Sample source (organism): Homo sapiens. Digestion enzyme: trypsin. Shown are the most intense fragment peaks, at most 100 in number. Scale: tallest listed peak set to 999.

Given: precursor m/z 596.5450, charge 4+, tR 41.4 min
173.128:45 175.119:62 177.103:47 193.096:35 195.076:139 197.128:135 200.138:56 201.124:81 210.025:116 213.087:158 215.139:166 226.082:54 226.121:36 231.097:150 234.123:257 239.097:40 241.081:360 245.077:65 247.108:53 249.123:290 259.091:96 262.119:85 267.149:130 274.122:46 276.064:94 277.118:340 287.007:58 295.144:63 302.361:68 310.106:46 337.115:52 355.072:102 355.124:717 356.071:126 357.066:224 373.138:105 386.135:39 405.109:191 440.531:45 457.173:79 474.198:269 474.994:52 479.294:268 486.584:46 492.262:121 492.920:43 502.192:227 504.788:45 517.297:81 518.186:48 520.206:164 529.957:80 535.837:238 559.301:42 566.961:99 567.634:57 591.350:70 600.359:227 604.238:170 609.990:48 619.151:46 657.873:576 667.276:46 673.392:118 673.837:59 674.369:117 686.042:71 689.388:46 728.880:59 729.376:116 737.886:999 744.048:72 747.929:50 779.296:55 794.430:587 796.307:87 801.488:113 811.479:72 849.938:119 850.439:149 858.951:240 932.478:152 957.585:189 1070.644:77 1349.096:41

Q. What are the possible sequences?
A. {"EENFFEIC(cam)DELGVKRPSSVK": "confident, 99%"}

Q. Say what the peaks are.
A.
mz,ion
737.89,y(13)^2+
355.12,b(3)-H2O
794.43,y(14)^2+
657.87,y(12)^2+
241.08,b(2)-H2O
277.12,internal-FE
249.12,internal-FE-CO
479.29,y(9)^2+
234.12,internal-NF-CO
858.95,y(15)^2+
535.84,y(10)^2+
600.36,y(11)^2+
502.19,b(4)-H2O
405.11,internal-C(cam)DE
957.59,y(9)
520.21,b(4)
932.48,y(16)^2+
231.10,a(2)
850.44,y(15)-NH3^2+
267.15,internal-FF-CO
492.26,y(13)^3+
849.94,y(15)-H2O^2+
673.39,y(6)
729.38,y(13)-NH3^2+
801.49,y(7)
373.14,b(3)
259.09,b(2)
276.06,internal-C(cam)D
796.31,b(6)
262.12,internal-NF
517.30,y(5)
529.96,y(14)^3+
591.35,y(11)-H2O^2+
245.08,internal-DE
295.14,internal-FF
728.88,y(13)-H2O^2+
779.30,b(6)-NH3
274.12,internal-IC(cam)
667.28,b(5)

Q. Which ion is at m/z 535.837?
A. m/z 535.837: y(10)^2+, the last 10 residues (LGVKRPSSVK), charge 2+.

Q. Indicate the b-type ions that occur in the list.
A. b2, b3, b4, b5 and b6.

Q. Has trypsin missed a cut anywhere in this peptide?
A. 1, after K14.

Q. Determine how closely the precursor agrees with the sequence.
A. By calculation the m/z is 596.5454, which means an error of -0.7 ppm.